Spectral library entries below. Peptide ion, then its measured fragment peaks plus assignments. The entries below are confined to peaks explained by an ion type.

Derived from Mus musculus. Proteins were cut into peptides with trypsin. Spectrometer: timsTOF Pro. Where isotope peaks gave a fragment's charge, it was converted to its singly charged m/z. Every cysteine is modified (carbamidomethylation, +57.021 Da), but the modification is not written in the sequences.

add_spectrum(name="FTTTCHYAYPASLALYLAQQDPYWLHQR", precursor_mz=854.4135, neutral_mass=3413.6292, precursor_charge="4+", mz=np.array([999.510, 1441.687, 440.242, 1830.941, 982.408, 1717.843, 1145.469, 1584.711, 700.797, 911.368, 1901.966, 2271.177, 1554.780, 1114.530, 1495.662, 739.395, 621.759, 902.455, 677.316, 1513.679, 1313.537, 982.481, 573.238, 676.828, 2270.189, 1117.475, 553.314, 535.309, 2015.047]), intensity=np.array([100, 56, 50, 49, 45, 43, 41, 40, 30, 28, 23, 23, 22, 19, 18, 16, 15, 15, 15, 13, 12, 12, 11, 11, 11, 10, 10, 10, 10]), ion=["y(7)", "y(11)", "y(3)", "y(14)", "b(8)", "y(13)", "b(9)", "b(14)", "b(12)^2", "b(7)", "y(15)", "y(19)+i", "y(12)", "y(8)", "b(13)-18", "y(5)", "b(10)^2", "y(6)", "y(10)-17^2", "b(13)", "b(11)", "y(7)-17", "b(9)^2", "y(10)-18^2", "y(19)", "a(9)", "y(4)", "y(4)-18", "y(16)"])
ID confidence: very strong

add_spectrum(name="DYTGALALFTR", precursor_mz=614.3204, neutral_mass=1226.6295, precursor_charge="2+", mz=np.array([848.501, 720.444, 949.552, 607.356, 251.101, 423.228, 791.475, 931.533, 774.461]), intensity=np.array([100, 79, 45, 43, 41, 29, 13, 11, 7]), ion=["y(8)", "y(6)", "y(9)", "y(5)", "a(2)", "y(3)", "y(7)", "y(9)-18", "y(7)-17"])
ID confidence: very strong

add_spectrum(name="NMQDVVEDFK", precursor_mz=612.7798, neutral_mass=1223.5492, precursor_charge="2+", mz=np.array([851.413, 979.469, 736.385, 637.319, 962.448, 409.204, 294.178, 538.247, 344.143, 520.239, 343.157, 218.093, 392.142, 1093.475, 245.074]), intensity=np.array([100, 66, 55, 53, 49, 27, 27, 25, 16, 15, 11, 9, 8, 7, 5]), ion=["y(7)", "y(8)", "y(6)", "y(5)", "y(8)-17", "y(3)", "y(2)", "y(4)", "internal VED", "y(4)-18", "internal QDV", "a(2)", "internal EDF", "y(9)-17", "internal ED"])
ID confidence: very strong